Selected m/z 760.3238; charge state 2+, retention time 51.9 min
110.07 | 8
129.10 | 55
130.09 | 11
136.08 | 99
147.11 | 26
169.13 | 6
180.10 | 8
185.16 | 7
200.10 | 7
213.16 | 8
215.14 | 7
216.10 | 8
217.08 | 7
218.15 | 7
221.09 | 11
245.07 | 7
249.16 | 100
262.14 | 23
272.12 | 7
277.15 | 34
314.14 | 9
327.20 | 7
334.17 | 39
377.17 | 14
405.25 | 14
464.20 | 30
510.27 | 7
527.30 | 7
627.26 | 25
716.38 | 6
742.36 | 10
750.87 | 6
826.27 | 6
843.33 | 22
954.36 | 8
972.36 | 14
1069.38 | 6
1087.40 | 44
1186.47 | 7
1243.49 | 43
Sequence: LYGVDESEYSN[Deamidated]DK (confidence 99%)
Modified residues: deamidation on N11; Share of listed intensity explained: 81%; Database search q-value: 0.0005; Order taken from the database: L1-Y2, S7-E8
Peak identities:
129.10	y(1)-H2O
130.09	y(1)-NH3
136.08	Imm-Y
147.11	y(1)
217.08	int ES
221.09	int YG
245.07	int DE
249.16	a(2)
262.14	y(2)
272.12	int GVD
277.15	b(2)
334.17	b(3)
377.17	y(3)
464.20	y(4)
627.26	y(5)
843.33	y(7)
954.36	y(8)-H2O
972.36	y(8)
1087.40	y(9)
1186.47	y(10)
1243.49	y(11)

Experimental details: Protease for the digest: trypsin. Fragmentation by HCD; spectra measured on Q Exactive Plus.